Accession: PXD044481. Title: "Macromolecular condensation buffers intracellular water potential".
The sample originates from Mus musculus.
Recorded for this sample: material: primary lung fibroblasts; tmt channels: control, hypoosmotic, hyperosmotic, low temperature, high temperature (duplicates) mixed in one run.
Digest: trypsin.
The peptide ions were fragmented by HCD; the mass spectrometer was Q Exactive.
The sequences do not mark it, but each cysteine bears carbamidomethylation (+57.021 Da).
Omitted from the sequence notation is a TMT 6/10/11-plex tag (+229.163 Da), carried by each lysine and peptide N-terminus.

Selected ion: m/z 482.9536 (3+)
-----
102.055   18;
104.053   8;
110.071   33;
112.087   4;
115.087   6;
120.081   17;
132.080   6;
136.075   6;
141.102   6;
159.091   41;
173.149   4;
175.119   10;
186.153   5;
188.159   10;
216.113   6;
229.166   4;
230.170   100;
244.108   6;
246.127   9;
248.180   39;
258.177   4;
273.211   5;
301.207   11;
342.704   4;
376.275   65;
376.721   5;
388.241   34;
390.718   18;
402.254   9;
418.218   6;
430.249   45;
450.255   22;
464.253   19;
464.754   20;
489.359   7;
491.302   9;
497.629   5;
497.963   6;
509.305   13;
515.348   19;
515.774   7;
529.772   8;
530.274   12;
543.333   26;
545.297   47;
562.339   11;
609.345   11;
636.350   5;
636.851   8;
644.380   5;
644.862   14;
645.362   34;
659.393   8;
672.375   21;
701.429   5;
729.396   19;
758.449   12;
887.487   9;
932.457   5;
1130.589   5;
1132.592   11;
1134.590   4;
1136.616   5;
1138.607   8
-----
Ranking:
1) AELEGWRK (0.99)
Calculated monoisotopic mass: 1445.8396 Da; Mass error: -0.5 ppm; Bonds covered: 6 of 7; Species: Mus musculus; Measured neutral mass: 1445.839 Da
Fragment annotation: 376.28 = y1, 388.24 = y4++, 509.31 = y6++, 301.21 = b1, 430.25 = b2, 543.33 = b3, 672.38 = b4, 729.40 = b5, 258.18 = y2-NH3++, 701.43 = y3-NH3, 758.45 = y4-NH3, 887.49 = y5-NH3, 273.21 = a1, 402.25 = a2, 644.38 = a4, 102.06 = Imm-E, 112.09 = Imm-R-NH3, 159.09 = Imm-W, 230.17 = whole tag